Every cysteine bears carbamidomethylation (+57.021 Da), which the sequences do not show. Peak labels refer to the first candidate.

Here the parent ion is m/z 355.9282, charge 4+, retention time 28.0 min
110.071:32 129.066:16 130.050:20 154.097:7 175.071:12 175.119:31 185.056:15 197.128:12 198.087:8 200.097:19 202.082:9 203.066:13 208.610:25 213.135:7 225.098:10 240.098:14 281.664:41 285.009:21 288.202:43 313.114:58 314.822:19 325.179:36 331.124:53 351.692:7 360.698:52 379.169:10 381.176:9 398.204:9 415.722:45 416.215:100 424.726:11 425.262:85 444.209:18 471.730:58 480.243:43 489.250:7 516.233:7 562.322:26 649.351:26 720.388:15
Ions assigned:
mz,ion
175.119,y1+ +R
288.202,y2+ +L
425.262,y3+ +H
213.135,y3++
562.322,y4+ +H
281.664,y4++
649.351,y5+ +S
325.179,y5++
720.388,y6+ +A
360.698,y6++
424.726,y7++ +Q
489.250,y8++ +E
203.066,b2+ +N(+0.98)S
331.124,b3+ +Q
444.209,b4+ +I
351.692,y6-H2O++
415.722,y7-H2O++
416.215,y7-NH3++
480.243,y8-H2O++
185.056,b2-H2O+
313.114,b3-H2O+
175.071,a2+
225.098,int. SH
110.071,immonium H
Peptide call: N(+0.98)SQIEQASHHLR (90%); alternatively NSQ(+0.98)IEQASHHLR (5%)
These differ only in where the modification sits.
Molecular formula: C58H93N21O21 | Theoretical neutral mass: 1419.6855 Da | Intensity explained: 75% | Observed mass: 1419.684 Da | Residues whose order the peaks leave open: N1-S2

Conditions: Organism(s): Homo sapiens. Digestion protease: trypsin. Frag. method: HCD.